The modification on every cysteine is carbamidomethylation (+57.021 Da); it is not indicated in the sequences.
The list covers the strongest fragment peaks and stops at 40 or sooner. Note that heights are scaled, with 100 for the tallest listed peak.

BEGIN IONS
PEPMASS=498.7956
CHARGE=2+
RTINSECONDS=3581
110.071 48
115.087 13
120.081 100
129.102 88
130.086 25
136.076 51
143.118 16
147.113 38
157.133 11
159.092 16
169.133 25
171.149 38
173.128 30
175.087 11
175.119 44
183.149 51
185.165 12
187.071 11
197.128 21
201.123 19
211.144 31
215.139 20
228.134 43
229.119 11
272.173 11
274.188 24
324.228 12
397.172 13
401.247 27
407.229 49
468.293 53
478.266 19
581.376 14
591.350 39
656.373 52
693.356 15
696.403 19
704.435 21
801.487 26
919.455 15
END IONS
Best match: LNIPLGDVR 70%; else LNLPLGDVR 30%
These differ only by I and L, which have the same mass.
Peak annotations, taking the likeliest candidate: 175.119 (y1), 228.134 (b2), 274.188 (y2), 591.350 (b6-NH3), 656.373 (y6)

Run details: Digested with trypsin. Mass spectrometer: Orbitrap Exploris 480. Fragmentation method: HCD.